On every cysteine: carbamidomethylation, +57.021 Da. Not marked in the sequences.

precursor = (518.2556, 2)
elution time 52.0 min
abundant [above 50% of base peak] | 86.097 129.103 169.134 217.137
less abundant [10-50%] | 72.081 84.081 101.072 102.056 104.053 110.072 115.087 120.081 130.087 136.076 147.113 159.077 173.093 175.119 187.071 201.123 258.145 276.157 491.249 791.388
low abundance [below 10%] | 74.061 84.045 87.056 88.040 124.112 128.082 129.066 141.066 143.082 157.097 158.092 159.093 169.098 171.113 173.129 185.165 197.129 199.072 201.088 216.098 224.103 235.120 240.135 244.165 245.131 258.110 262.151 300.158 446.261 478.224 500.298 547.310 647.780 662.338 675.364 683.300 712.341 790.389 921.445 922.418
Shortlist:
- LMEDTGLEK (0.99)
Mods: none
Chemical formula: C43H74N10O17S
Calculated mass: 1034.4954 Da
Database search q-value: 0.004
Source protein: Paralyzed arrest at two-fold protein 6 (pat-6, O16785)
Residues: 337-345
Taxon: Caenorhabditis elegans
Observed mass: 1034.497 Da
Order not shown by the fragments: G6-L7
Peak annotations:
- imm. L/I, 86.097
- y1-H2O+, 129.103
- a2+, 217.137
- y1+, 147.113
- imm. K-NH3, 84.081
- y7+, 791.388
- imm. E, 102.056
- y1-NH3+, 130.087
- y2-H2O+, 258.145
- imm. M, 104.053
- y2+, 276.157
- y5+, 547.310
- y8+, 922.418
- b2+, 245.131
- imm. T, 74.061
- imm. E-H2O, 84.045
- y6+, 662.338
- imm. D, 88.040
- GLE internal, 300.158
- y4+, 446.261

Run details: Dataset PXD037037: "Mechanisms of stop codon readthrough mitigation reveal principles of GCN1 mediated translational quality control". Species listed for the study: Caenorhabditis elegans and Homo sapiens. The protein sample was treated with trypsin for digestion. Instrument and fragmentation method: Q Exactive HF, HCD.